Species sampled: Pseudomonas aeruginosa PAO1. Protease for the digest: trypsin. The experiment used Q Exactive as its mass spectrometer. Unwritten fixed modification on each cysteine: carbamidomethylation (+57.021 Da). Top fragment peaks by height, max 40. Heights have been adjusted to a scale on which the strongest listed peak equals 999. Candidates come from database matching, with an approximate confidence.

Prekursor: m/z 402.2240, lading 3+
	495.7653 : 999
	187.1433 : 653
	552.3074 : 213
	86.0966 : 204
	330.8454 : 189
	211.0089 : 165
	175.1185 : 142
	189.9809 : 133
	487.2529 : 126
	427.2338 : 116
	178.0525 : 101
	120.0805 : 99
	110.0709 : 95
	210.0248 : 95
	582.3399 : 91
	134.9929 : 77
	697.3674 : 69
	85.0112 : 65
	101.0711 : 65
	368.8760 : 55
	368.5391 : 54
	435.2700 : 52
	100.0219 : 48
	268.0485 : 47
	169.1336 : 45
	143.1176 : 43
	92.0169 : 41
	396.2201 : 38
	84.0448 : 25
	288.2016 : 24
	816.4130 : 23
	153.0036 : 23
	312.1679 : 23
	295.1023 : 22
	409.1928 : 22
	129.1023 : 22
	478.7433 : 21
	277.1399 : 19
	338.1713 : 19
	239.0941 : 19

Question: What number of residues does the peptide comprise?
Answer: Peptide length = 9 residues.

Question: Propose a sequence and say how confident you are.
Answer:
1. TLHRDFFLR (confidence 0.99)

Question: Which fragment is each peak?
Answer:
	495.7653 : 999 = y7++
	187.1433 : 653 = a2
	552.3074 : 213 = y8++
	86.0966 : 204 = imm. L/I
	330.8454 : 189 = y7+++
	211.0089 : 165 = ?
	175.1185 : 142 = y1
	189.9809 : 133 = ?
	487.2529 : 126 = y7-NH3++
	427.2338 : 116 = y6++
	178.0525 : 101 = ?
	120.0805 : 99 = imm. F
	110.0709 : 95 = imm. H
	210.0248 : 95 = ?
	582.3399 : 91 = y4
	134.9929 : 77 = ?
	697.3674 : 69 = y5
	85.0112 : 65 = ?
	101.0711 : 65 = ?
	368.8760 : 55 = y8+++ isotope
	368.5391 : 54 = y8+++
	435.2700 : 52 = y3
	100.0219 : 48 = ?
	268.0485 : 47 = ?
	169.1336 : 45 = ?
	143.1176 : 43 = ?
	92.0169 : 41 = ?
	396.2201 : 38 = precursor-H2O+++
	84.0448 : 25 = ?
	288.2016 : 24 = y2
	816.4130 : 23 = ?
	153.0036 : 23 = ?
	312.1679 : 23 = b5++
	295.1023 : 22 = ?
	409.1928 : 22 = int(HRD)
	129.1023 : 22 = ?
	478.7433 : 21 = ?
	277.1399 : 19 = ?
	338.1713 : 19 = ?
	239.0941 : 19 = ?